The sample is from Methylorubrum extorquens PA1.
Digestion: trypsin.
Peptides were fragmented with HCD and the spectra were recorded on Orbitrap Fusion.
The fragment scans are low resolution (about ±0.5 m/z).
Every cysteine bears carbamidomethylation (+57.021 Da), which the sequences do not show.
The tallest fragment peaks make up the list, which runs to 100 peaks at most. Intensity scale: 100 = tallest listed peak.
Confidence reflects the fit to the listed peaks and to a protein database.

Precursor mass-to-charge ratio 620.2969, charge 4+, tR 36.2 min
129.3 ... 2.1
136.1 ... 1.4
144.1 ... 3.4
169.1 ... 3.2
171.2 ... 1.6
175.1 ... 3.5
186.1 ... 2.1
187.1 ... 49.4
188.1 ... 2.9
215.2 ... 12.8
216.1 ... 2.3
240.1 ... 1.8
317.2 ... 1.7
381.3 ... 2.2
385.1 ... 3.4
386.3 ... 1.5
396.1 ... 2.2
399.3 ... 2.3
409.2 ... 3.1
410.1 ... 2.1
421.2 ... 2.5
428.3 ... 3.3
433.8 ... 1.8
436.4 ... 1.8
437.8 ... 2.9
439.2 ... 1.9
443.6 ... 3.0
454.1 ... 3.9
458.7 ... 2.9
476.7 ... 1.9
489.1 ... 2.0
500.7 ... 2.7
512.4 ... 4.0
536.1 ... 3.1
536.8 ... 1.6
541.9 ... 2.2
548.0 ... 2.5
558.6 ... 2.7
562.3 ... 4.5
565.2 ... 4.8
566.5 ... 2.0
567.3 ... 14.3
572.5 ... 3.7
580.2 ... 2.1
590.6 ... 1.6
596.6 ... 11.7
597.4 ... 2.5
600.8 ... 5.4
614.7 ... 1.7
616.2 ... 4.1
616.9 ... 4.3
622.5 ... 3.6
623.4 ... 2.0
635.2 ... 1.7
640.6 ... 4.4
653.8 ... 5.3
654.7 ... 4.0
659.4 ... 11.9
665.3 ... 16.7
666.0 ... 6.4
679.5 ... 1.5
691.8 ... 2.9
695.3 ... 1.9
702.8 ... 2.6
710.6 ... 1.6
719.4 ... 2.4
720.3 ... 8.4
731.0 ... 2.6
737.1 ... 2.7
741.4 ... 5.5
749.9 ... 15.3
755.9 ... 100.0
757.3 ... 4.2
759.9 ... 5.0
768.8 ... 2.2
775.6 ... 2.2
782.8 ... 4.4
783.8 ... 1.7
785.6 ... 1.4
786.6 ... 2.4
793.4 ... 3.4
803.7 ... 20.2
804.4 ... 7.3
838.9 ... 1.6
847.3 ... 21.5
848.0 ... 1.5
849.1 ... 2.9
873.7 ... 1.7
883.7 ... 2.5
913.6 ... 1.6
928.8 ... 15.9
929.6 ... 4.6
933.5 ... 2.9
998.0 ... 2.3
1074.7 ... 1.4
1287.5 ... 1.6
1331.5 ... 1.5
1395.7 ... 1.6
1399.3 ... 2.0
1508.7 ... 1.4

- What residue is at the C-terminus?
  R (arginine).

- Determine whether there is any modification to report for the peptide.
  No, there is none to report.

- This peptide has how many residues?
  A total of 21 residues.

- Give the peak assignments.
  {"175.1": "y1", "187.1": "a2", "215.2": "b2", "421.2": "y3-18", "567.3": "y4", "596.6": "y9^2", "653.8": "y10^2", "659.4": "y16-17^3 or y16-18^3", "665.3": "y16^3", "719.4": "y11^2", "786.6": "b7", "803.7": "y13^2", "847.3": "y14^2", "928.8": "y15^2"}

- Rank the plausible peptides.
  TLTGLHYSPAMDEKTHEQTYR 99%

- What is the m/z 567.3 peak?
  The peak at m/z 567.3 comes from y4, that is, the last 4 residues (QTYR), charge 1+.

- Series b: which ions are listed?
  b2 and b7.